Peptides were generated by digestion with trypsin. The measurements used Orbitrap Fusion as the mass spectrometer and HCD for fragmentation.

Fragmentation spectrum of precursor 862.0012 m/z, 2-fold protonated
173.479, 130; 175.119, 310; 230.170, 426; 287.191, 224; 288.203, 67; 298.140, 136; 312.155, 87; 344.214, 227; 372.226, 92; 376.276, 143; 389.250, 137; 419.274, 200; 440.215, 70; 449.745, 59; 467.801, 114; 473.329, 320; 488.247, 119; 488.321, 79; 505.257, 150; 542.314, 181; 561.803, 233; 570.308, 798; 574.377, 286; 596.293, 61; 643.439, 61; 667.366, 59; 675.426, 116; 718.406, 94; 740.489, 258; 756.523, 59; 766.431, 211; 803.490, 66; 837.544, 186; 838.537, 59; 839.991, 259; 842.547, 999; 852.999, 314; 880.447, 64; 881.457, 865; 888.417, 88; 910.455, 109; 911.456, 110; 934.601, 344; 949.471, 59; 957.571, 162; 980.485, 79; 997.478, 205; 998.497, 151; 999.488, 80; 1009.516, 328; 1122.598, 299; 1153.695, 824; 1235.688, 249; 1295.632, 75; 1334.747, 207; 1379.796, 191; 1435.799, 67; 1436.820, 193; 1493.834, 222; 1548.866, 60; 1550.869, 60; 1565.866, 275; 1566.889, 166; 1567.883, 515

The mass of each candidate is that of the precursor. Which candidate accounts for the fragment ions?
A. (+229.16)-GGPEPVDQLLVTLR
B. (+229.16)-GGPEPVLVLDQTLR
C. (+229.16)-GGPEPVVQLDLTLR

A ((+229.16)-GGPEPVDQLLVTLR). Matched b and y ions by option: 21 for A, 15 for B and 15 for C.

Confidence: 99%
Annotation: 175.119: y(1), 288.203: y(2), 389.250: y(3), 488.321: y(4), 842.547: y(7), 957.571: y(8), 1153.695: y(10), 1379.796: y(12), 1436.820: y(13), 287.191: b(1), 344.214: b(2), 570.308: b(4), 667.366: b(5), 766.431: b(6), 881.457: b(7), 1009.516: b(8), 1122.598: b(9), 1235.688: b(10), 1334.747: b(11), 1435.799: b(12), 1548.866: b(13), 372.226: y(3)-NH3, 542.314: a(4), 852.999: prec-H2O²⁺, 312.155: internal PVD, 440.215: internal PVDQ, 230.170: tag ion